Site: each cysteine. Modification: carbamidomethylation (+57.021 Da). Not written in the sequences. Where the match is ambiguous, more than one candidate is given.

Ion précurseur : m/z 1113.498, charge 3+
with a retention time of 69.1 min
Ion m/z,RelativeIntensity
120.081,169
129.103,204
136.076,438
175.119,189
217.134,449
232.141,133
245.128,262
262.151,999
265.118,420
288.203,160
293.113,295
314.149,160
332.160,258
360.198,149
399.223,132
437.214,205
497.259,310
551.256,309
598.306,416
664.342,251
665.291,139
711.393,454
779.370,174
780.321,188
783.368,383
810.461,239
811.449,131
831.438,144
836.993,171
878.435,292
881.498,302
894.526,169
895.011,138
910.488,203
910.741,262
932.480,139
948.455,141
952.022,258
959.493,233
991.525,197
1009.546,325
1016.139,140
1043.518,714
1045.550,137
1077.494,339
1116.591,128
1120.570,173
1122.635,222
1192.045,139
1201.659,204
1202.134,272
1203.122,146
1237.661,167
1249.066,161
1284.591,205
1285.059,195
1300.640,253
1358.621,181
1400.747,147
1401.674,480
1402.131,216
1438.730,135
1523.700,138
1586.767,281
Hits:
- YEPFSFADDIGSNN[Deamidated]CGYYDLQAVLTHQGR | 65%
- YEPFSFADDIGSN[Deamidated]NCGYYDLQAVLTHQGR | 30%
From protein: Ubiquitin carboxyl-terminal hydrolase 14 (USP14, P54578); Position in protein: 401-429; Taxon: Homo sapiens; Measured neutral mass: 3337.472 Da
Interpreted peaks, assuming the first: 120.081: immonium F; 136.076: immonium Y; 175.119: y1; 232.141: y2; 265.118: a2; 293.113: b2; 314.149: internal PFS-H2O; 332.160: internal PFS; 360.198: y3; 497.259: y4; 598.306: y5; 665.291: internal PFSFAD; 711.393: y6; 810.461: y7; 881.498: y8; 948.455: y16²⁺; 991.525: y9-H2O; 1009.546: y9; 1077.494: y19²⁺; 1122.635: y10; 1237.661: y11; 1249.066: y22²⁺; 1284.591: y23²⁺; 1400.747: y12; 1523.700: y27²⁺

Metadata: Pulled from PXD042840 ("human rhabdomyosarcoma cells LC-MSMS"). The sample was sourced from Homo sapiens. The sample: strain: RD cell line; EV-A71 strain H; material: cells; medium: DMEM with 2% FBS; treatment: EV-A71 infection + vehicle (PBS); dose: MOI 0.01; time: 24 h. Proteins were cut into peptides with trypsin. Instrument = Q Exactive HF; fragmentation = HCD.